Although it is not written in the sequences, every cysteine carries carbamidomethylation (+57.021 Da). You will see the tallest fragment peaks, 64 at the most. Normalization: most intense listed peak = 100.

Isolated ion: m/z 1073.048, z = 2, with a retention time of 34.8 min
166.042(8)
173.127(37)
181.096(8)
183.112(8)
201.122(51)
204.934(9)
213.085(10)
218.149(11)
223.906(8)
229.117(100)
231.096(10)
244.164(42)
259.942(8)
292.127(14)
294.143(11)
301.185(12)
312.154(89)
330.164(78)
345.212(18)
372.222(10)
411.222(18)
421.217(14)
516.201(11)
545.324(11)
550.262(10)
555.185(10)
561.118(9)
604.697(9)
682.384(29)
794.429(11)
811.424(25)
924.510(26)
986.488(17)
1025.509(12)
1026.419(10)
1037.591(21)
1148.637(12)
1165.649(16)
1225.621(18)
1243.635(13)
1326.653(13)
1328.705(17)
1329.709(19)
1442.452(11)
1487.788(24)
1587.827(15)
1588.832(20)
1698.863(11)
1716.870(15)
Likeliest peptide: VETVETGTYQILEHTVTPK
Match confidence: 99%
Alternatives: none in contention
Elemental formula: C95H153N23O33 | Theoretical neutral mass: 2144.1001 Da | Share of listed intensity explained: 67% | Bond coverage: 13 of 18 | Protein: Cobyrinic acid a,c-diamide synthase (Fjoh_0202, A5FNH7) | Position in protein: 53-71 | Taxon: Flavobacterium johnsoniae | Precursor neutral mass: 2144.081 Da | Specificity: one end was not made by the enzyme
Assigned peaks: 201.122 (a2+) | 213.085 (int ET-H2O) | 229.117 (b2+) | 231.096 (int ET) | 244.164 (y2+) | 292.127 (int YQ) | 312.154 (b3-H2O+) | 330.164 (b3+) | 345.212 (y3+) | 411.222 (b4-H2O+) | 545.324 (y5+) | 682.384 (y6+) | 811.424 (y7+) | 924.510 (y8+) | 1037.591 (y9+) | 1165.649 (y10+) | 1328.705 (y11+) | 1329.709 (y11+ M+1) | 1587.827 (y14+) | 1588.832 (y14+ M+1) | 1698.863 (y15-H2O+) | 1716.870 (y15+)

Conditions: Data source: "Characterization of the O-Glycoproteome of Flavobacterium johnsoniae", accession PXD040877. Source species: Flavobacterium johnsoniae UW101. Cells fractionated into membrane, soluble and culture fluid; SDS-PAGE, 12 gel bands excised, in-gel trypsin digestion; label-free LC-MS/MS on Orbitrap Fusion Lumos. The sample: strain: UW101; material: soluble fraction; extract: SDS-PAGE gel bands, trypsin digest. The digest was prepared with trypsin. The measurements were made on Orbitrap Fusion Lumos.